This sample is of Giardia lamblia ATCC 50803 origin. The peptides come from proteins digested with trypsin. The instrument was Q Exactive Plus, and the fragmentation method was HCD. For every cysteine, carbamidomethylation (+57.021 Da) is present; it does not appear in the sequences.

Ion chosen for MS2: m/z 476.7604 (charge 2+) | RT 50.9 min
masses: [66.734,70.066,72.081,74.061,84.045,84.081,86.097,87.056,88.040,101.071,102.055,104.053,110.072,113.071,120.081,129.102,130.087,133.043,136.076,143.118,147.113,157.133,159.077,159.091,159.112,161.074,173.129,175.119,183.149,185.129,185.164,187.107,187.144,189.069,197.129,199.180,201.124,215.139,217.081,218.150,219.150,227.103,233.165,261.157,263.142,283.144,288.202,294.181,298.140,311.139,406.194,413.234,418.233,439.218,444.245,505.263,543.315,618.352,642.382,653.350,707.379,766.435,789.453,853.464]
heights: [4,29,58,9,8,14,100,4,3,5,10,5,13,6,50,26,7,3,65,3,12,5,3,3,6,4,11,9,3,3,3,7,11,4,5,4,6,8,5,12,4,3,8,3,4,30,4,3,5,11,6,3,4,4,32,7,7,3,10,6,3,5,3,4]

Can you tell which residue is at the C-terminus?
K (lysine).

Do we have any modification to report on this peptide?
No, nothing to report.

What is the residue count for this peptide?
8 residues long.

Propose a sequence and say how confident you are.
YFVVPEAK - 99%

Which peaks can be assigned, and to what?
imm. P: 70.066
imm. V: 72.081
imm. E-H2O: 84.045
imm. K-NH3: 84.081
imm. E: 102.055
imm. F: 120.081
y1-H2O+: 129.102
y1-NH3+: 130.087
imm. Y: 136.076
y1+: 147.113
int(VP): 197.129
y2-NH3+: 201.124
y2+: 218.150
int(PE): 227.103
a2+: 283.144
int(PEA): 298.140
b2+: 311.139
y4+: 444.245
y5+: 543.315
y6+: 642.382
y7+: 789.453

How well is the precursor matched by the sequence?
Calculation gives m/z 476.7606, hence an error of -0.3 ppm.

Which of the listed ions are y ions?
y1, y2, y4, y5, y6 and y7.

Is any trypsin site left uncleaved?
No, none.

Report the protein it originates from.
VSP (GL50803_00114674, A8C008, Giardia intestinalis), residues 540 to 547.